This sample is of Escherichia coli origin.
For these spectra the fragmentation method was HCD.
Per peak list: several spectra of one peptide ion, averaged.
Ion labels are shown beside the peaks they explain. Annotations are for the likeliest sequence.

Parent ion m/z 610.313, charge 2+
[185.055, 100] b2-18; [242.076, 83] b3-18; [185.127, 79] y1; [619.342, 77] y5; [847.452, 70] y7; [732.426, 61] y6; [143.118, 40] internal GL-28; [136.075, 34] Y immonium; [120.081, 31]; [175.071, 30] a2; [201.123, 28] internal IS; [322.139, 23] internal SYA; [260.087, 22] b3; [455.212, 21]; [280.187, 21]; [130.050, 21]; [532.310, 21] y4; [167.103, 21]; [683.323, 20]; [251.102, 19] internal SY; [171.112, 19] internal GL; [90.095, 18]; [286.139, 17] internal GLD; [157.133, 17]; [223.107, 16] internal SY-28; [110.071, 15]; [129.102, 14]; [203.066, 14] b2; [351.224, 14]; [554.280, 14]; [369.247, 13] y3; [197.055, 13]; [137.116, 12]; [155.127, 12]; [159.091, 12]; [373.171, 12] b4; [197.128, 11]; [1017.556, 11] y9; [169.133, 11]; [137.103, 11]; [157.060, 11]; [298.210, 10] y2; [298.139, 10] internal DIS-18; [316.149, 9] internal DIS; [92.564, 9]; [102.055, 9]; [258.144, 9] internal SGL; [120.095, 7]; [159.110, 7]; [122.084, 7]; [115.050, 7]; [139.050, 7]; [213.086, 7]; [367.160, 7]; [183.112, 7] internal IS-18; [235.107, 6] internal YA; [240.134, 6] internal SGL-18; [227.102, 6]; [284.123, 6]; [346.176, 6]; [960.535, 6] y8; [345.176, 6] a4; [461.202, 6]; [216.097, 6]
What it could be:
1) DSGLDISYALR[+10.0083]	very high
PTMs: a heavy SILAC label on R11
Molecular formula: C46[13C]6H84N10[15N]4O19
Protein match: Ketol-acid reductoisomerase (NADP(+)) (ilvC, P05793)
Order not shown by the fragments: D1-S2